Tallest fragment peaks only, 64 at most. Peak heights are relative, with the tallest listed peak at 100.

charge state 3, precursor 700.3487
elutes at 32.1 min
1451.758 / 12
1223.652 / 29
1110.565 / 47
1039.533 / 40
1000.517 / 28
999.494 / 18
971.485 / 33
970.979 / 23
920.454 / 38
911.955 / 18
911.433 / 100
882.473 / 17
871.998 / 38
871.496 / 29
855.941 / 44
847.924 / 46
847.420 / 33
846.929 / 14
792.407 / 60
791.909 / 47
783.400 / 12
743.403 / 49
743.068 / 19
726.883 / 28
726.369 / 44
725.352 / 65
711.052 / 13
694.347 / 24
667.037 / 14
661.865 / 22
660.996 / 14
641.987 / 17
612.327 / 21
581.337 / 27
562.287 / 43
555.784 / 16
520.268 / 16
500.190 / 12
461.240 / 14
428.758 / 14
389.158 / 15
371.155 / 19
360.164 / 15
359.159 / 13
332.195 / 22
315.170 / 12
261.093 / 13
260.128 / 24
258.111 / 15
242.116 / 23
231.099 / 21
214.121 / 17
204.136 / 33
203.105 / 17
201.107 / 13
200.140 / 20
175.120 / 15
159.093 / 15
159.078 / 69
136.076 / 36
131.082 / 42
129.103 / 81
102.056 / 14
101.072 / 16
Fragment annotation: 204.136 y2 +GK, 332.195 y3 +Q, 461.240 y4 +E, 562.287 y5 +T, 725.352 y6 +Y, 911.433 y7 +W, 1039.533 y8 +K, 520.268 y8++, 1110.565 y9 +A, 555.784 y9++, 1223.652 y10 +L, 612.327 y10++, 661.865 y11++ +V, 1451.758 y12 +E, 791.909 y13++ +M, 855.941 y14++ +Q, 920.454 y15++ +E, 970.979 y16++ +T, 999.494 y17++ +G, 159.078 b2 +TG, 260.128 b3 +T, 129.103 y1-H2O, 315.170 y3-NH3, 783.400 y13-NH3++, 846.929 y14-H2O++, 847.420 y14-NH3++, 911.955 y15-NH3++, 242.116 b3-H2O, 371.155 b4-H2O, 131.082 a2, 694.347 precursor-H2O+++, 200.140 internal-AK, 203.105 internal-TE-CO, 231.099 internal-TE, 258.111 internal-EQ, 261.093 internal-ME, 359.159 internal-TEQ, 360.164 internal-MEV, 101.072 immonium Q, 102.056 immonium E, 136.076 immonium Y, 159.093 immonium W, 792.407 y13++ isotope, 847.924 y14-NH3++ isotope, 971.485 y16++ isotope
Sequence: TGTEQMEVLAKWYTEQGK, probability 99%
Calculated mass: 2098.0041 Da | Error: +9.6 ppm | Explained intensity: 76% | Bonds covered: 16 of 17 | Protein: Deoxyhypusine synthase (C3Y92_09330, A0A4P6HJM4)

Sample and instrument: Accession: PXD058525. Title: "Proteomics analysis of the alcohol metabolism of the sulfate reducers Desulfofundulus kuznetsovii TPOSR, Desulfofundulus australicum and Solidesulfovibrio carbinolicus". Sample details: material: cells; genotype: wild type; treatment: electron donor: ethanol; dose: 20 mM; medium: sulfate basal medium with cobalt and vitamin B12; time: mid-exponential phase. The sample was digested using trypsin. Recorded with HCD fragmentation (instrument: Orbitrap Exploris 480).